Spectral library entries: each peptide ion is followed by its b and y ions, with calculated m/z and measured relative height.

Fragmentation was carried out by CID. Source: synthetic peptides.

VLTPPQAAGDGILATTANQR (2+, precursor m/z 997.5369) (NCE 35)
303.178; 13 (y2) / 314.207; 17 (b3) / 411.260; 13 (b4) / 417.220; 73 (y3) /
488.258; 80 (y4) / 508.313; 5 (b5) / 580.307; 9 (y11(2+)) / 589.305; 213 (y5) /
636.372; 46 (b6) / 644.336; 5 (y13(2+)) / 690.353; 424 (y6) / 707.409; 130 (b7) /
761.390; 468 (y7) / 778.446; 200 (b8) / 792.410; 156 (y16(2+)) / 835.467; 58 (b9) /
840.937; 9999 (y17(2+)) / 874.474; 561 (y8) / 891.461; 1932 (y18(2+)) / 948.003; 53 (y19(2+)) /
950.494; 153 (b10) / 987.558; 59 (y9) / 1007.516; 14 (b11) / 1044.580; 450 (y10) /
1120.600; 242 (b12) / 1159.607; 92 (y11) / 1216.628; 609 (y12) / 1233.684; 222 (b13) /
1287.665; 360 (y13) / 1304.721; 211 (b14) / 1358.702; 215 (y14) / 1405.769; 96 (b15) /
1486.761; 31 (y15) / 1506.816; 50 (b16) / 1577.853; 38 (b17) / 1583.814; 167 (y16) /
1680.866; 128 (y17) / 1691.896; 20 (b18) / 1781.914; 9 (y18) / 1819.955; 31 (b19)

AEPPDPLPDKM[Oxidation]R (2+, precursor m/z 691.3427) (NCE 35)
201.087; 10 (b2) / 298.140; 24 (b3) / 322.154; 15 (y2) / 388.210; 9 (y6(2+)) /
395.193; 16 (b4) / 436.737; 122 (y7(2+)) / 450.249; 300 (y3) / 494.250; 109 (y8(2+)) /
510.219; 167 (b5) / 542.776; 103 (y9(2+)) / 565.276; 9 (y4) / 591.303; 9999 (y10(2+)) /
604.287; 19 (b11(2+)) / 607.272; 10 (b6) / 655.824; 61 (y11(2+)) / 662.329; 228 (y5) /
720.356; 109 (b7) / 775.413; 13 (y6) / 817.409; 9 (b8) / 872.466; 1318 (y7) /
932.436; 134 (b9) / 987.493; 40 (y8) / 1060.531; 11 (b10) / 1084.546; 169 (y9) /
1181.598; 83 (y10) / 1207.566; 15 (b11)

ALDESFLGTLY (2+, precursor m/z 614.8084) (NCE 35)
182.081; 1074 (y1) / 185.128; 227 (b2) / 295.165; 2951 (y2) / 300.155; 257 (b3) /
396.213; 544 (y3) / 429.198; 1660 (b4) / 453.234; 7143 (y4) / 516.230; 2549 (b5) /
566.318; 7040 (y5) / 663.298; 5634 (b6) / 713.387; 3335 (y6) / 776.383; 9999 (b7) /
800.419; 2335 (y7) / 833.404; 1095 (b8) / 929.461; 488 (y8) / 934.452; 3098 (b9) /
1044.488; 51 (y9) / 1047.536; 4531 (b10)

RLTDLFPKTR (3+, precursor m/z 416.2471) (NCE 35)
175.119; 294 (y1) / 186.124; 14 (b3(2+)) / 202.634; 50 (y3(2+)) / 251.161; 4953 (y4(2+)) /
270.192; 27 (b2) / 276.167; 654 (y2) / 300.179; 22 (b5(2+)) / 324.695; 1103 (y5(2+)) /
371.240; 91 (b3) / 373.713; 98 (b6(2+)) / 381.237; 8788 (y6(2+)) / 404.262; 1119 (y3) /
422.240; 11 (b7(2+)) / 438.751; 30 (y7(2+)) / 486.267; 7612 (b4) / 486.287; 7612 (b8(2+)) /
489.274; 70 (y8(2+)) / 501.314; 9999 (y4) / 536.811; 55 (b9(2+)) / 545.816; 219 (y9(2+)) /
599.351; 4531 (b5) / 648.383; 262 (y5) / 746.420; 1484 (b6) / 761.467; 10 (y6) /
843.472; 1 (b7) / 876.494; 8 (y7) / 971.567; 2 (b8) / 977.541; 20 (y8) /
1090.625; 1 (y9)

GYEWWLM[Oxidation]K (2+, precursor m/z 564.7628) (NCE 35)
221.092; 3195 (b2) / 294.148; 1503 (y2) / 297.159; 26 (y4(2+)) / 350.135; 1883 (b3) /
390.199; 59 (y5(2+)) / 407.232; 2163 (y3) / 454.720; 1998 (y6(2+)) / 536.214; 2126 (b4) /
536.252; 2126 (y7(2+)) / 593.312; 3945 (y4) / 722.293; 1326 (b5) / 779.391; 9999 (y5) /
835.377; 1449 (b6) / 908.433; 5380 (y6) / 982.413; 2546 (b7)

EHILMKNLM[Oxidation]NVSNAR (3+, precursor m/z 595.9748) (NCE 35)
175.119; 86 (y1) / 224.119; 23 (y4(2+)) / 246.156; 111 (y2) / 247.142; 111 (b4(2+)) /
267.109; 1367 (b2) / 360.199; 573 (y3) / 380.193; 1582 (b3) / 404.193; 378 (y7(2+)) /
433.731; 41 (b7(2+)) / 447.231; 5493 (y4) / 460.735; 602 (y8(2+)) / 490.273; 364 (b8(2+)) /
493.277; 512 (b4) / 517.756; 471 (y9(2+)) / 546.299; 1194 (y5) / 563.791; 744 (b9(2+)) /
581.803; 5605 (y10(2+)) / 620.812; 206 (b10(2+)) / 624.317; 621 (b5) / 647.324; 6869 (y11(2+)) /
660.342; 2138 (y6) / 670.347; 1047 (b11(2+)) / 703.866; 9999 (y12(2+)) / 752.412; 337 (b6) /
760.408; 9696 (y13(2+)) / 770.884; 388 (b13(2+)) / 806.403; 61 (b14(2+)) / 807.378; 585 (y7) /
866.455; 96 (b7) / 920.462; 150 (y8) / 979.539; 70 (b8) / 1034.505; 191 (y9) /
1162.600; 34 (y10) / 1240.618; 8 (b10)

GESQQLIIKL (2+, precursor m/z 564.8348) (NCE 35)
187.071; 582 (b2) / 260.197; 5497 (y2) / 274.103; 246 (b3) / 300.228; 106 (y5(2+)) /
364.257; 285 (y6(2+)) / 373.281; 3757 (y3) / 402.162; 425 (b4) / 428.287; 191 (y7(2+)) /
471.803; 2737 (y8(2+)) / 486.365; 2447 (y4) / 499.287; 8720 (b9(2+)) / 530.221; 1094 (b5) /
536.324; 3130 (y9(2+)) / 599.449; 769 (y5) / 643.305; 2739 (b6) / 727.508; 1985 (y6) /
756.389; 3884 (b7) / 855.566; 459 (y7) / 869.473; 9999 (b8) / 942.598; 1421 (y8) /
997.568; 788 (b9) / 1071.641; 39 (y9)

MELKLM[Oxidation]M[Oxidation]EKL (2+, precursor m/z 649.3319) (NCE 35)
260.197; 1081 (y2) / 261.090; 3086 (b2) / 308.180; 33 (b5(2+)) / 342.159; 36 (y5(2+)) /
374.174; 1815 (b3) / 381.698; 44 (b6(2+)) / 389.239; 549 (y3) / 455.216; 266 (b7(2+)) /
462.748; 1083 (y7(2+)) / 502.269; 1255 (b4) / 519.290; 9999 (y8(2+)) / 519.737; 9999 (b8(2+)) /
536.275; 2423 (y4) / 583.785; 6664 (b9(2+)) / 583.812; 6664 (y9(2+)) / 615.353; 1484 (b5) /
683.310; 1506 (y5) / 762.389; 1214 (b6) / 796.394; 3423 (y6) / 909.424; 652 (b7) /
924.489; 2153 (y7) / 1037.573; 1252 (y8) / 1038.467; 2761 (b8) / 1166.562; 316 (b9) /
1166.616; 316 (y9)

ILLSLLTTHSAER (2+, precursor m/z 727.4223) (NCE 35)
227.175; 1229 (b2) / 304.162; 168 (y2) / 340.259; 691 (b3) / 350.672; 180 (y6(2+)) /
375.199; 677 (y3) / 401.196; 336 (y7(2+)) / 427.292; 1937 (b4) / 457.738; 581 (y8(2+)) /
462.231; 2158 (y4) / 514.280; 1017 (y9(2+)) / 540.327; 2571 (b10(2+)) / 540.376; 2571 (b5) /
557.796; 7699 (y10(2+)) / 599.290; 3396 (y5) / 614.338; 6005 (y11(2+)) / 640.366; 3813 (b12(2+)) /
653.460; 749 (b6) / 670.880; 2315 (y12(2+)) / 700.337; 5263 (y6) / 754.507; 3484 (b7) /
801.385; 9999 (y7) / 855.555; 263 (b8) / 914.469; 8256 (y8) / 992.614; 622 (b9) /
1027.553; 1926 (y9) / 1079.646; 599 (b10) / 1114.585; 3066 (y10) / 1150.683; 267 (b11) /
1227.669; 1142 (y11) / 1279.726; 2052 (b12)

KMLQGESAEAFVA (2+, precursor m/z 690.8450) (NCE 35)
336.192; 139 (y3) / 344.178; 5 (b6(2+)) / 373.227; 235 (b3) / 407.229; 92 (y4) /
423.213; 22 (b8(2+)) / 501.285; 269 (b4) / 523.253; 207 (b10(2+)) / 536.271; 80 (y5) /
558.307; 183 (b5) / 596.787; 2717 (b11(2+)) / 607.309; 66 (y6) / 646.321; 9999 (b12(2+)) /
774.381; 164 (b7) / 823.383; 46 (y8) / 845.419; 198 (b8) / 880.405; 182 (y9) /
974.461; 370 (b9) / 1008.463; 94 (y10) / 1045.498; 498 (b10) / 1121.547; 52 (y11) /
1192.567; 1417 (b11) / 1252.588; 144 (y12)

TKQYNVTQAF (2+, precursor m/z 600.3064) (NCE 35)
230.150; 2527 (b2) / 237.123; 1608 (y2) / 318.161; 11 (b5(2+)) / 358.208; 525 (b3) /
365.182; 823 (y3) / 367.695; 3 (b6(2+)) / 466.230; 7060 (y4) / 482.248; 1017 (b8(2+)) /
517.767; 8500 (b9(2+)) / 521.272; 2185 (b4) / 549.783; 154 (y9(2+)) / 565.298; 1725 (y5) /
635.315; 1534 (b5) / 679.341; 1836 (y6) / 734.383; 9999 (b6) / 835.431; 1816 (b7) /
842.404; 598 (y7) / 963.489; 3825 (b8) / 970.463; 1709 (y8) / 1034.526; 1605 (b9)

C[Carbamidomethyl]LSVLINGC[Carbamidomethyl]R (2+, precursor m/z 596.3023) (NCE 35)
175.119; 299 (y1) / 274.122; 3027 (b2) / 310.153; 125 (y5(2+)) / 335.150; 513 (y2) /
361.154; 2081 (b3) / 392.171; 2561 (y3) / 416.229; 92 (y7(2+)) / 459.745; 360 (y8(2+)) /
460.222; 887 (b4) / 506.214; 6801 (y4) / 516.287; 220 (y9(2+)) / 573.307; 3796 (b5) /
619.298; 7890 (y5) / 686.391; 1937 (b6) / 732.382; 8788 (y6) / 800.433; 1004 (b7) /
831.451; 3051 (y7) / 857.455; 392 (b8) / 918.483; 9999 (y8) / 1017.486; 547 (b9) /
1031.567; 66 (y9)

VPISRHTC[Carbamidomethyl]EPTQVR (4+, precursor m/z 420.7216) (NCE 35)
137.597; 24 (y2(2+)) / 175.119; 802 (y1) / 197.128; 2529 (b2) / 201.627; 821 (y3(2+)) /
252.150; 103 (y4(2+)) / 274.187; 4758 (y2) / 277.176; 9 (b5(2+)) / 300.677; 1717 (y5(2+)) /
310.213; 358 (b3) / 317.832; 575 (b8(3+)) / 345.706; 1341 (b6(2+)) / 360.847; 2834 (b9(3+)) /
365.198; 242 (y6(2+)) / 376.514; 228 (y9(3+)) / 393.198; 3615 (b10(3+)) / 396.230; 516 (b7(2+)) /
397.245; 483 (b4) / 402.246; 9999 (y3) / 426.880; 8642 (b11(3+)) / 428.547; 187 (y10(3+)) /
469.566; 2876 (b12(3+)) / 476.245; 590 (b8(2+)) / 495.253; 807 (y12(3+)) / 495.737; 807 (y8(2+)) /
503.294; 888 (y4) / 527.604; 2306 (y13(3+)) / 540.766; 4702 (b9(2+)) / 553.346; 228 (b5) /
564.267; 433 (y9(2+)) / 589.293; 1787 (b10(2+)) / 600.346; 803 (y5) / 639.817; 3042 (b11(2+)) /
642.317; 54 (y10(2+)) / 685.833; 87 (y11(2+)) / 690.405; 137 (b6) / 703.846; 457 (b12(2+)) /
729.389; 8 (y6) / 742.375; 36 (y12(2+)) / 753.380; 20 (b13(2+)) / 791.452; 10 (b7) /
990.467; 7 (y8)